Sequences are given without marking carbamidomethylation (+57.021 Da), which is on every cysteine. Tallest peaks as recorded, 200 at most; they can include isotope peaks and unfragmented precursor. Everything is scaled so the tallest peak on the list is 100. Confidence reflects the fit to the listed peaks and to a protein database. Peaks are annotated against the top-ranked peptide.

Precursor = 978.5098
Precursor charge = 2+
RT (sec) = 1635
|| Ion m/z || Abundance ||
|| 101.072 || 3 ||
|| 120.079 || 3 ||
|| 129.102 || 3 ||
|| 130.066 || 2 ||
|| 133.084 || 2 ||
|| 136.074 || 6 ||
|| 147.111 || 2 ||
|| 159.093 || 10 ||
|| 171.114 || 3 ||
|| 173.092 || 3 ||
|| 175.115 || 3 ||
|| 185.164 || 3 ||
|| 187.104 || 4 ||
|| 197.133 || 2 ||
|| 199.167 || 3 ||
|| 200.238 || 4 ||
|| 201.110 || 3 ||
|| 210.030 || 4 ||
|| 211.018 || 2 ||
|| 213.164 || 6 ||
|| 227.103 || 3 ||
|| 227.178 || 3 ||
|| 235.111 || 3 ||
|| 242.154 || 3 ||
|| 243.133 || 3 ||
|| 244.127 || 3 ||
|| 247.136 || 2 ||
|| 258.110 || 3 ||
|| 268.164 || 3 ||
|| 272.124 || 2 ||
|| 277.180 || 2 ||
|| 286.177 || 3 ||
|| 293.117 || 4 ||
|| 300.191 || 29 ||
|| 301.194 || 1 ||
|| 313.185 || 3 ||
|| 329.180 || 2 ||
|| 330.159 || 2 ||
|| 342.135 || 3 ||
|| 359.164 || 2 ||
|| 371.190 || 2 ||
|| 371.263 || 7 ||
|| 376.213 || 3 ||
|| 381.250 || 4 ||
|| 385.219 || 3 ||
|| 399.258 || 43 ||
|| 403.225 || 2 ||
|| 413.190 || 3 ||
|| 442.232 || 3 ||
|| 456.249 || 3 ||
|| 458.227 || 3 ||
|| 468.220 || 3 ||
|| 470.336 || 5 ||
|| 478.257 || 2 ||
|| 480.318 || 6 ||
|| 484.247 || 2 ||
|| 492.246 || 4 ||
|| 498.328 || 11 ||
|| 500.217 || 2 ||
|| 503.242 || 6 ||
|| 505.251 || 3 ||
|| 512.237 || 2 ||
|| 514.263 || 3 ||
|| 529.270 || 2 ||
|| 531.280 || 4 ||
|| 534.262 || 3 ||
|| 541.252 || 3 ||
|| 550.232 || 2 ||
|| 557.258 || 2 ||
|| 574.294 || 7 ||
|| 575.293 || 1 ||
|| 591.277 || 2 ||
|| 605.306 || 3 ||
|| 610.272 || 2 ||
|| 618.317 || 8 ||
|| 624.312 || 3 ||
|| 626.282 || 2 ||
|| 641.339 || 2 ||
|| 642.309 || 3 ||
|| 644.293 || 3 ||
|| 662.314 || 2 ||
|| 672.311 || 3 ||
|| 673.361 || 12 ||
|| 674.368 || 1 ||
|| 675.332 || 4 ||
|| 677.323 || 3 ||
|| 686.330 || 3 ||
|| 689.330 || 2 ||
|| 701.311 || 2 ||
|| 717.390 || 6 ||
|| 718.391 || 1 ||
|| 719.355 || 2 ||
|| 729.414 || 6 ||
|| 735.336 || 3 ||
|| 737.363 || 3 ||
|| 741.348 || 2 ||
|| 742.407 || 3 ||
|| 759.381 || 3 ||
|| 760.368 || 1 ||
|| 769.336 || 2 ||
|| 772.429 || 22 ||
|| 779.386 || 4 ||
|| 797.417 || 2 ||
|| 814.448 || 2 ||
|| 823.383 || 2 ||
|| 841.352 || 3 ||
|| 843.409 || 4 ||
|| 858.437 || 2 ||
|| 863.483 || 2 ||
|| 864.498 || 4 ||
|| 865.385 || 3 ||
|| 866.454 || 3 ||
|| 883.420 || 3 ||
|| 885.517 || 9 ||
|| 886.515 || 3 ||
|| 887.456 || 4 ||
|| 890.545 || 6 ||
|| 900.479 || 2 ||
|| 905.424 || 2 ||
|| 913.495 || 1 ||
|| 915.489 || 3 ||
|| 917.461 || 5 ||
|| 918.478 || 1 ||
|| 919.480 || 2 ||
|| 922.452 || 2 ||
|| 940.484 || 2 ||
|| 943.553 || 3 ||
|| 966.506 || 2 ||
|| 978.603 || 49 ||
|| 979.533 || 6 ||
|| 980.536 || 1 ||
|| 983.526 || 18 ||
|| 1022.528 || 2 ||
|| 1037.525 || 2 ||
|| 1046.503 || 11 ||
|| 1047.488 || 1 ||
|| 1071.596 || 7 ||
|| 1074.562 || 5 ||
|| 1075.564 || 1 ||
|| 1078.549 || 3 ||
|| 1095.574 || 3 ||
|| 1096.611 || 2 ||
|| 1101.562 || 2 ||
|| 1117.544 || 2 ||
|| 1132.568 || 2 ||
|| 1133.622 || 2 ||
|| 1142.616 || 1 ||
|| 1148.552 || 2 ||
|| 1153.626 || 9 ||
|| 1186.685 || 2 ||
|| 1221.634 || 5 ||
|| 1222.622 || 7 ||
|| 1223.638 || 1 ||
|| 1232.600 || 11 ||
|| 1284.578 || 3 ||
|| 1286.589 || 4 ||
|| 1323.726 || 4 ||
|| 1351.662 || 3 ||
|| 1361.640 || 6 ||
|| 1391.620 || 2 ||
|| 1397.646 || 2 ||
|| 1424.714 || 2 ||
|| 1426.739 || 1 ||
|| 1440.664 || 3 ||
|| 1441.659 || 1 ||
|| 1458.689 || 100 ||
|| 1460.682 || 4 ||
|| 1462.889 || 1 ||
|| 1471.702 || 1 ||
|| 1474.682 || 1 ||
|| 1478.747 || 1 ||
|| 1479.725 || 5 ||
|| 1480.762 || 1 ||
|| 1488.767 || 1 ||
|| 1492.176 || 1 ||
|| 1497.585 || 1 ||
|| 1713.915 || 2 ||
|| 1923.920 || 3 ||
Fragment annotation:
175.115 y1
403.225 y3
531.280 y4
618.317 y5
717.390 y6
917.461 y8
1046.503 y9
1232.600 y10
1361.640 y11
1458.689 y12
779.386 y13 2+
187.104 b2
300.191 b3
399.258 b4
498.328 b5
385.219 y3-H2O
514.263 y4-NH3
672.311 y11-H2O 2+
1440.664 y12-H2O
381.250 b4-H2O
480.318 b5-H2O
1221.634 b11-H2O
371.263 a4
470.336 a5
227.103 int PE
258.110 int QE
101.072 Imm-Q
159.093 Imm-W
301.194 b3 M+1
718.391 y6 M+1
1441.659 y12-H2O M+1
Top hit: SVLVVPEWEAEVSQEVR
ID confidence: secure, 99%
Alternative assignments: none
Calculated mass: 1955.0000 Da
Mass error: +2.6 ppm
Explained intensity: 38%
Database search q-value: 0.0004

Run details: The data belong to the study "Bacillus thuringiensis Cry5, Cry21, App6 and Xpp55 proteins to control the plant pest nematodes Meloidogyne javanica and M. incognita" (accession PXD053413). The biological material was derived from Bacillus thuringiensis. The study tested the toxicity of Bacillus thuringiensis crystal proteins (Cry5, Cry21, App6, Xpp55) against the root-knot nematodes Meloidogyne javanica and M. incognita, in vitro and in planta with wild Bt strains. A single proteomic run was acquired, probably to identify the crystal proteins of a Bt strain. Protease: trypsin. MS/MS acquired on TripleTOF 6600.